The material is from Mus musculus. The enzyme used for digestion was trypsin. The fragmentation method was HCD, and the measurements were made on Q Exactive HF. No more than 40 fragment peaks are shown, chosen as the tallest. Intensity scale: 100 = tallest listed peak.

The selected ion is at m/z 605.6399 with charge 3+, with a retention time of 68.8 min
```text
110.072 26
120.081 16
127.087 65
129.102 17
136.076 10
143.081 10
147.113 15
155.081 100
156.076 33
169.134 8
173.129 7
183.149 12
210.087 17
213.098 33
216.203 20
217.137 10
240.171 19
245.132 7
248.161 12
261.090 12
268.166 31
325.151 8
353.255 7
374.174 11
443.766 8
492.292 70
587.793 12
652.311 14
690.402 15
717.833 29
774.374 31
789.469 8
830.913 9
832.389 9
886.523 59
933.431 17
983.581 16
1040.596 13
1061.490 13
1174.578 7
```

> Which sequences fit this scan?
GPILMELQTYRYHGH 0.99

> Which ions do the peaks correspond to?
{"110.072": "imm(H)", "127.087": "a2", "136.076": "imm(Y)", "155.081": "b2", "156.076": "y1", "213.098": "y2", "217.137": "int(LM-28)", "240.171": "a3", "245.132": "int(LM)", "261.090": "int(ME)", "268.166": "b3", "374.174": "int(LME)", "587.793": "y9^2", "652.311": "y10^2", "717.833": "y11^2", "774.374": "y12^2", "830.913": "y13^2", "832.389": "y6", "933.431": "y7", "1061.490": "y8", "1174.578": "y9"}

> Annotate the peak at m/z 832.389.
m/z 832.389 is labelled y6, which refers to the last 6 residues (YRYHGH), charge 1+.

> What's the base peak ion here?
m/z 155.081 is due to b2, that is, the first 2 residues (GP), charge 1+.

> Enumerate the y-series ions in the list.
y1, y2, y6, y7, y8, y9, y10, y11, y12 and y13.

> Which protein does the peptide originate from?
Pyruvate dehydrogenase E1 component subunit alpha, somatic form, mitochondrial (Pdha1, P35486), residues 278 to 292.